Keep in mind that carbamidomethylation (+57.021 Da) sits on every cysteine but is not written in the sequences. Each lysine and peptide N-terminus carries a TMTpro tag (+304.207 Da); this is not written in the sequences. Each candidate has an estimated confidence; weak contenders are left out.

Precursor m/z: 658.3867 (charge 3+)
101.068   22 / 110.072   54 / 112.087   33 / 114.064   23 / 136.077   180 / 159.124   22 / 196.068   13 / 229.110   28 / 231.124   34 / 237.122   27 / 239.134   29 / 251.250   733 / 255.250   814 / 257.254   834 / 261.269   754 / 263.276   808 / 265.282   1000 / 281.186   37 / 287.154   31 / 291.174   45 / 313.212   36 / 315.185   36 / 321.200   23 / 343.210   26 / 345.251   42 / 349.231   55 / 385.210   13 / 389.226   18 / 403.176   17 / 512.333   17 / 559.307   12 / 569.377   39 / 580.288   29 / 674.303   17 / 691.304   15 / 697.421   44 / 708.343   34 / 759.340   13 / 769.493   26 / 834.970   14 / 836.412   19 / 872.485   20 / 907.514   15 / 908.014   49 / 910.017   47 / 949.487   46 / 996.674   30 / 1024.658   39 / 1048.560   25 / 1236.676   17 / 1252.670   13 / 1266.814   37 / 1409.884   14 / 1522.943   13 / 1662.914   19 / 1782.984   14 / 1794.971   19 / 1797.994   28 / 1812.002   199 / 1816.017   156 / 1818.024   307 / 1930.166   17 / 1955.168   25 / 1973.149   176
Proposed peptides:
* KSTVLQQQYNR - highly likely, 90%
Modified residues: only the fixed ones
Elemental formula: C74[13C]14H147N21[15N]4O25
Calculated mass: 1972.1351 Da
Error: +1.6 ppm
Observed mass: 1972.138 Da
Stretches of unproven order: K1-T3, Q8-R11
Fragment assignments:
136.08	Y immonium
1973.15	precursor
949.49	y_7
1024.66	b_4
569.38	b_5++
708.34	y_5
112.09	R-NH3 immonium
996.67	a_4
580.29	y_4
1048.56	y_8
836.41	y_6
691.30	y_5-NH3

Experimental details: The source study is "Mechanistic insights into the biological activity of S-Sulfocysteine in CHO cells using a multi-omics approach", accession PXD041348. Origin (species): Cricetulus griseus. Sample conditions: run type: fraction series; strain: CHO-K1 GS; material: cells; extract: tryptic peptides, high pH reversed-phase fraction; fraction: fraction 4. Proteolysis was carried out with trypsin. The data come from timsTOF Pro.